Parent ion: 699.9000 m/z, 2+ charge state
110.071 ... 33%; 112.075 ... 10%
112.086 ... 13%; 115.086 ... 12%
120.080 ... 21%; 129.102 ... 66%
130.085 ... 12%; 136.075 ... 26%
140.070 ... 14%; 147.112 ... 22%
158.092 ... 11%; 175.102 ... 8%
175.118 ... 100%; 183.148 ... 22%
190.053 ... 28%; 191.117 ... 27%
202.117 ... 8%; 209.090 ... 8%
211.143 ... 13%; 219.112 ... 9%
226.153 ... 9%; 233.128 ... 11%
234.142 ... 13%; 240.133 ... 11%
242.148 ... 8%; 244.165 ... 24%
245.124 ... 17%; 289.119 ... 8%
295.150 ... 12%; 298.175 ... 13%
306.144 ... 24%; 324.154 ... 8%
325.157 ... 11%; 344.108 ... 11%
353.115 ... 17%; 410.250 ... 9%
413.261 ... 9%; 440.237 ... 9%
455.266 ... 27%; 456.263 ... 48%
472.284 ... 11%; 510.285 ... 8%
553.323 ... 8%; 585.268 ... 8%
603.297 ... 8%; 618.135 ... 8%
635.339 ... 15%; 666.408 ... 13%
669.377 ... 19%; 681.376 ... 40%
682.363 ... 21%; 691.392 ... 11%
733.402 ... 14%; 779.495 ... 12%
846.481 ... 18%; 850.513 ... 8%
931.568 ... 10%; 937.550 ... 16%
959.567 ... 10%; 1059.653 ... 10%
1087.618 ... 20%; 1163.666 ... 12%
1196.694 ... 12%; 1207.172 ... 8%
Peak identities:
175.118  y1
440.237  y3
553.323  y4
666.408  y5
779.495  y6
850.513  y7
937.550  y8
219.112  b2
306.144  b3
733.402  b7
846.481  b8
959.567  b9
1087.618  b10
158.092  y1-NH3
295.150  y2-NH3
1163.666  y10-NH3
603.297  b6-NH3
191.117  a2
931.568  a9
691.392  prec-NH3^2
110.071  imm(H)
112.086  imm(R-NH3)
120.080  imm(F)
First choice: AFSRSAILIQHR
Confidence: near certain
Competing matches: none in contention
Elemental formula: C62H103N21O16
Mass error: -2.7 ppm
Cleavages seen: 10 of 11
Measured neutral mass: 1397.785 Da

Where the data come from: The sample: run type: standard. Fragmentation was done with HCD. The peptides are synthetic standards.